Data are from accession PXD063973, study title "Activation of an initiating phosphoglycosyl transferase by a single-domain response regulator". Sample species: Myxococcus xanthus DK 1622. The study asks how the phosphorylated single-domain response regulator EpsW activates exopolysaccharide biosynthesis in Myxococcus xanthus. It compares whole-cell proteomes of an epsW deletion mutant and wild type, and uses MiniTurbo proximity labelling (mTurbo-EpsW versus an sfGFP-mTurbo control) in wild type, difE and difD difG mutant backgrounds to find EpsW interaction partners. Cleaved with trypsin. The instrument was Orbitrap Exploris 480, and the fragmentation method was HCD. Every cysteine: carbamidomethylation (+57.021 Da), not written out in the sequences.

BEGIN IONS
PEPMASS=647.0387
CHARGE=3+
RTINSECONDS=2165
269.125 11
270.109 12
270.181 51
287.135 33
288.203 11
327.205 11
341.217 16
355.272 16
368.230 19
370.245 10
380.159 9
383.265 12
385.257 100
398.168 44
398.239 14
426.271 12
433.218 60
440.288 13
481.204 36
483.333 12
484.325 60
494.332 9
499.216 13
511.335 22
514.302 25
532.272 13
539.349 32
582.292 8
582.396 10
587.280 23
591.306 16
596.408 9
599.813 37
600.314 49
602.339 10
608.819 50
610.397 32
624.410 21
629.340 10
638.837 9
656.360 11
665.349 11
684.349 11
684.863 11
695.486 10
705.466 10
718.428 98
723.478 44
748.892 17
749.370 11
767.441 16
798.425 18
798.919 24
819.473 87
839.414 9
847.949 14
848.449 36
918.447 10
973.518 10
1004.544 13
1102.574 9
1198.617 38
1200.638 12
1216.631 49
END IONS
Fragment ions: {"288.20": "y2 +LR", "385.26": "y3 +P", "484.33": "y4 +V", "718.43": "y6 +AY", "819.47": "y7 +T", "1004.54": "y9 +GQ", "1216.63": "y11 +PD", "608.82": "y11++", "270.18": "b3 +LVG", "383.27": "b4 +L", "440.29": "b5 +G", "539.35": "b6 +V", "610.40": "b7 +A", "723.48": "b8 +L", "368.23": "y3-NH3", "1198.62": "y11-H2O", "599.81": "y11-H2O++", "600.31": "y11-NH3++", "656.36": "y12-H2O++", "705.47": "b8-H2O", "355.27": "a4", "582.40": "a7", "695.49": "a8", "269.13": "int GQT-H2O", "270.11": "int PDG", "287.14": "int GQT", "327.21": "int VGLG", "341.22": "int LGVA", "398.17": "int PDGQ", "499.22": "int PDGQT"}
Match: LVGLGVALPDGQTAYVPLR
Match confidence: high, 99%
Chemical formula: C89H147N23O25
Mass error: +0.2 ppm
Explained intensity: 65%
Protein: DNA polymerase I (polA, Q1D7R1)
Position in protein: 350-368
Species: Myxococcus xanthus
Measured neutral mass: 1938.094 Da
Stretches of unproven order: L1-G3, P9-D10, G11-Q12, A14-Y15, L18-R19